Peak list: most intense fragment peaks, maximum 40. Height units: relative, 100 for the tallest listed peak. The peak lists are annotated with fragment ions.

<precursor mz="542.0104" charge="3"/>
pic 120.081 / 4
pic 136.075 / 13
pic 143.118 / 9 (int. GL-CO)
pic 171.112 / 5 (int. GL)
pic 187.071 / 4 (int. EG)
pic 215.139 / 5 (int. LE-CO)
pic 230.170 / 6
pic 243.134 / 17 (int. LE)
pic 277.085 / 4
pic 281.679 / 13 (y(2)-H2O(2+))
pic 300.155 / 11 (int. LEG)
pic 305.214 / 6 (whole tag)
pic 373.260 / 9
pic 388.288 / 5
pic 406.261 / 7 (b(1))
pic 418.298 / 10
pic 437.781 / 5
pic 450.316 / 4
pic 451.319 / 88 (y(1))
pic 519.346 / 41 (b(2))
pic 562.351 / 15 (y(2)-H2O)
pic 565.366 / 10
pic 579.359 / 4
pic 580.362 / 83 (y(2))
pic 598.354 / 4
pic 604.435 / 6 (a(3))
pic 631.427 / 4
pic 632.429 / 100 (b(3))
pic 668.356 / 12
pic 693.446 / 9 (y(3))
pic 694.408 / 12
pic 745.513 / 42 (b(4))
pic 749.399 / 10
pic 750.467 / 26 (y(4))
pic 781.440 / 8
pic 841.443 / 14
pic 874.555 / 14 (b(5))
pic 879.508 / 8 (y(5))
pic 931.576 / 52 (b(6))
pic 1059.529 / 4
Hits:
- [TMTpro]-TLILEGLEK[TMTpro] | 0.99
PTMs: a TMTpro tag on the N-terminus and a TMTpro tag on K9; Chemical formula: C62[13C]14H132N12[15N]4O21; Monoisotopic mass: 1623.0104 Da; Precursor mass error: -0.6 ppm; Explained intensity: 80%; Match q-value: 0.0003; Source protein: von Willebrand factor A domain-containing protein 8 (VWA8, A3KMH1); Residues: 172-180; Species: Homo sapiens; Neutral mass: 1623.009 Da; Order not fixed by the main ion series: none

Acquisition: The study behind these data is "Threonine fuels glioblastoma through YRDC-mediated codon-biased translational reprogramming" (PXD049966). Organism: Homo sapiens. Cell pellets lysed in NP-40 buffer with protease and phosphatase inhibitors; 50 µg protein trypsin-digested, TMTpro labelled, fractionated, and analysed on an Orbitrap Fusion Lumos with MS2 acquisition. Experimental condition: strain: GSC456; material: glioblastoma stem cells; health: glioblastoma; fraction: 04. The digesting enzyme was trypsin. Precursors were fragmented using HCD; instrument: Orbitrap Fusion Lumos.